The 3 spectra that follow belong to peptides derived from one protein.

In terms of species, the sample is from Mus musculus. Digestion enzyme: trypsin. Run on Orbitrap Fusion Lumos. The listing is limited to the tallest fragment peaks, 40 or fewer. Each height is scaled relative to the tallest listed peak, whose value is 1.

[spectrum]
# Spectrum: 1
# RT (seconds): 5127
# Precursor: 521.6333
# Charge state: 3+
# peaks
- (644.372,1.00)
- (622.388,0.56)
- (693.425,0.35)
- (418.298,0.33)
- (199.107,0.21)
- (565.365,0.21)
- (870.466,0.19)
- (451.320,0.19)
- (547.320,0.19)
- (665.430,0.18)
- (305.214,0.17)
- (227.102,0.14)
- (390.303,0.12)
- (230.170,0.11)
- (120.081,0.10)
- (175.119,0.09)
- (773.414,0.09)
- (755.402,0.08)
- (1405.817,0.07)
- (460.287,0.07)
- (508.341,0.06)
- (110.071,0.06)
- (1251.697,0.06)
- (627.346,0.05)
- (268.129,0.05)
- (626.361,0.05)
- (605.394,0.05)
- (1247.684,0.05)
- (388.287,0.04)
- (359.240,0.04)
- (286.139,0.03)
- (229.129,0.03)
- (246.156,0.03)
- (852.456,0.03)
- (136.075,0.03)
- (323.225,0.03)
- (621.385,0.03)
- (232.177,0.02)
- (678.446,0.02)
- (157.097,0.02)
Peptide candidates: {"(+304.21)-LFGAPEPSTIAR": "99%"}
What each peak is: 120.081 immonium F; 175.119 y1; 199.107 internal PE-CO; 227.102 internal PE; 229.129 y2-NH3; 246.156 y2; 268.129 internal PST-H2O; 286.139 internal PST; 305.214 intact tag; 359.240 y3; 390.303 a1; 418.298 b1; 460.287 y4; 547.320 y5; 565.365 b2; 622.388 b3; 626.361 y6-H2O; 627.346 y6-NH3; 644.372 y6; 665.430 a4; 693.425 b4; 755.402 y7-H2O; 773.414 y7; 852.456 y8-H2O; 870.466 y8

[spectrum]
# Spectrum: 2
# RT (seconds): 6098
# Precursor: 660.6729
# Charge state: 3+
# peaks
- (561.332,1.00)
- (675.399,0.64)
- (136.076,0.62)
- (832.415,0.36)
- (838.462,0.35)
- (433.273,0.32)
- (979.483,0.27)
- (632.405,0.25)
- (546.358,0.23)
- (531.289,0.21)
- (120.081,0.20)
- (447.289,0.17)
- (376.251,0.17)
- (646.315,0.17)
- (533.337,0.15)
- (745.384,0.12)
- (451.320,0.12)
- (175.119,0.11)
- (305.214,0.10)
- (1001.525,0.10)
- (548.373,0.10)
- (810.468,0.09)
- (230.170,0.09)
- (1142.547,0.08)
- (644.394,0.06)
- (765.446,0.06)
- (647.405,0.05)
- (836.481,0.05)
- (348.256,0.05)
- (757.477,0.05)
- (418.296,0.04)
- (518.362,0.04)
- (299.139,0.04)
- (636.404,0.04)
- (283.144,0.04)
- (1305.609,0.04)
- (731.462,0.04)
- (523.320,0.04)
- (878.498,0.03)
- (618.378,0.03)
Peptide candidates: {"(+304.21)-QIEYYFSVDNLER": "99%"}
What each peak is: 120.081 immonium F; 136.076 immonium Y; 175.119 y1; 305.214 intact tag; 433.273 b1; 518.362 a2; 531.289 y4; 546.358 b2; 646.315 y5; 647.405 a3; 675.399 b3; 745.384 y6; 810.468 a4; 832.415 y7; 838.462 b4; 979.483 y8; 1001.525 b5; 1142.547 y9; 1305.609 y10

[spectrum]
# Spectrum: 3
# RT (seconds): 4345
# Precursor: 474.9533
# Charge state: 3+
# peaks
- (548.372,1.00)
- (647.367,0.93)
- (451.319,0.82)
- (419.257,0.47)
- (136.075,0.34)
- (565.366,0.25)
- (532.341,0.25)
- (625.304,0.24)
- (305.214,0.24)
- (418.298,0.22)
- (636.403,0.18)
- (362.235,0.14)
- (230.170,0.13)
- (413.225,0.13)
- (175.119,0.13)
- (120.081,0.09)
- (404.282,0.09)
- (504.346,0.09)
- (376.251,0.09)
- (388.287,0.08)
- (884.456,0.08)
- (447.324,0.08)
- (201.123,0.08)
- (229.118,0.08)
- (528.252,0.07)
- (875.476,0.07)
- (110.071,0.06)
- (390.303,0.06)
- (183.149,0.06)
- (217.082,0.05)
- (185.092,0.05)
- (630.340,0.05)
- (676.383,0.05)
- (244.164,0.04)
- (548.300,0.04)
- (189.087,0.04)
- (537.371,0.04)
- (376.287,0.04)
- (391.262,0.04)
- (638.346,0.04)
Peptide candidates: {"(+304.21)-NLDIDPK(+304.21)": "95%"}
What each peak is: 201.123 internal LD-CO; 229.118 internal LD; 305.214 intact tag; 391.262 a1; 419.257 b1; 451.319 y1; 504.346 a2; 532.341 b2; 548.372 y2; 630.340 b3-NH3; 647.367 b3; 875.476 b5

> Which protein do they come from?
La-related protein 1 (Larp1, Q6ZQ58).

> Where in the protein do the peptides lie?
QIEYYFSVDNLER (385-397), LFGAPEPSTIAR (731-742), NLDIDPK (981-987).

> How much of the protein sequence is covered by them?
Covered: 32 of 1072 residues = 3%.